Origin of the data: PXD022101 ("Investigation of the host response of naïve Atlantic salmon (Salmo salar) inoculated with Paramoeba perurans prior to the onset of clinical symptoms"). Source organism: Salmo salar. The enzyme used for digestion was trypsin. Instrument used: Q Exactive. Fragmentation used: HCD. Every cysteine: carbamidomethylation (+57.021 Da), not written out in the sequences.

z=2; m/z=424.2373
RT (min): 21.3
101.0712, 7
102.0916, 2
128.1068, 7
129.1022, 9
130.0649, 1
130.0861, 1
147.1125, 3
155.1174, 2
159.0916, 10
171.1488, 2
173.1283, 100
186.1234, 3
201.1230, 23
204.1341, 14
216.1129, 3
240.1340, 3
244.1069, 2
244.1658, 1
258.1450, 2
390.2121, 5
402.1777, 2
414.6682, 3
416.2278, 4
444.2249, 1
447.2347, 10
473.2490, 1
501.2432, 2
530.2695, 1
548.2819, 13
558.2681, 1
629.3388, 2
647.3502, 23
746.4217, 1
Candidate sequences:
1. TVVTGWGK (99%)
Mass error: +0.1 ppm | Explained intensity: 87% | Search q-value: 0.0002 | Source protein: Vitamin K-dependent protein C (proc, A0A1S3LUK3) | Protein positions: 319-326 | Species: Salmo salar
Labelled peaks:
101.0712, 7 [none]
102.0916, 2 [none]
128.1068, 7 [none]
129.1022, 9 [y1-H2O]
130.0649, 1 [none]
130.0861, 1 [y1-NH3]
147.1125, 3 [y1]
155.1174, 2 [none]
159.0916, 10 [W immonium]
171.1488, 2 [none]
173.1283, 100 [a2]
186.1234, 3 [y2-H2O]
201.1230, 23 [b2]
204.1341, 14 [y2]
216.1129, 3 [int GW-CO]
240.1340, 3 [int VTG-H2O]
244.1069, 2 [int GW]
244.1658, 1 [none]
258.1450, 2 [int VTG]
390.2121, 5 [y3]
402.1777, 2 [int TGWG]
414.6682, 3 [none]
416.2278, 4 [none]
444.2249, 1 [int VTGW]
447.2347, 10 [y4]
473.2490, 1 [none]
501.2432, 2 [none]
530.2695, 1 [y5-H2O]
548.2819, 13 [y5]
558.2681, 1 [none]
629.3388, 2 [y6-H2O]
647.3502, 23 [y6]
746.4217, 1 [y7]